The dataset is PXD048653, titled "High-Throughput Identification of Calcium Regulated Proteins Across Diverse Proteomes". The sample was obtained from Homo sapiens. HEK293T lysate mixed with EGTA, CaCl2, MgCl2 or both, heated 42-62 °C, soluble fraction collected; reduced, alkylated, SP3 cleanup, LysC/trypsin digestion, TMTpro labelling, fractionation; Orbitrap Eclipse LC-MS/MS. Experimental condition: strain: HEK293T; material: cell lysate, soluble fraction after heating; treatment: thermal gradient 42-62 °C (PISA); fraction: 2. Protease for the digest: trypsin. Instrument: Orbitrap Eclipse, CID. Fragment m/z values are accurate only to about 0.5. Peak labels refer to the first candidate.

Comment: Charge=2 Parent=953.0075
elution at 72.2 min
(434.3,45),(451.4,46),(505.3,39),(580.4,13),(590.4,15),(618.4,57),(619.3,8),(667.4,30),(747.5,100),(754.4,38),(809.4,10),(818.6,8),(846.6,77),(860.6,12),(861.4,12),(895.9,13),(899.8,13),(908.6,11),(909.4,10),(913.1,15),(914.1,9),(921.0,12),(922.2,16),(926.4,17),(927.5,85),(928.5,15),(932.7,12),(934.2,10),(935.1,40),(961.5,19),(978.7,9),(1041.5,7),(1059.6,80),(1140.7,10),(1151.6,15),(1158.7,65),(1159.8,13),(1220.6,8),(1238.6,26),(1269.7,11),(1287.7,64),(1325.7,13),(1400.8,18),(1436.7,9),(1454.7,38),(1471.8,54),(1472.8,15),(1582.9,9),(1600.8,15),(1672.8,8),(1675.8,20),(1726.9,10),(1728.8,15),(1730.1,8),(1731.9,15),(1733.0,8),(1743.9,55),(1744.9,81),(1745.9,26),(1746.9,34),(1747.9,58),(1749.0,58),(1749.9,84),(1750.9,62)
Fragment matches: 451.4: y1, 580.4: y2, 667.4: y3, 754.4: y4, 1059.6: y6, 1158.7: y7, 1287.7: y8, 1400.8: y9, 1471.8: y10, 434.3: b1, 505.3: b2, 618.4: b3, 747.5: b4, 846.6: b5, 961.5: b6, 1151.6: b7, 1238.6: b8, 1325.7: b9, 1454.7: b10, 926.4: y5-H2O, 927.5: y5-NH3, 1041.5: y6-H2O, 1140.7: y7-H2O, 1269.7: y8-H2O, 1220.6: b8-H2O, 1436.7: b10-H2O, 590.4: a3, 818.6: a5, 619.3: b3 M+1, 928.5: y5-NH3 M+1, 1159.8: y7 M+1, 1472.8: y10 M+1
Peptide matches: {"(tmtpro)-EALEVDW(kyn)SSEK(tmtpro)": "90%"}
Modified residues: a TMTpro tag on the N-terminus, oxidation to kynurenine on W7 and a TMTpro tag on K11
Calculated mass: 1904.0024 Da
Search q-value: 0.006
Protein match: SUMO-activating enzyme subunit 1 (SAE1, Q9UBE0)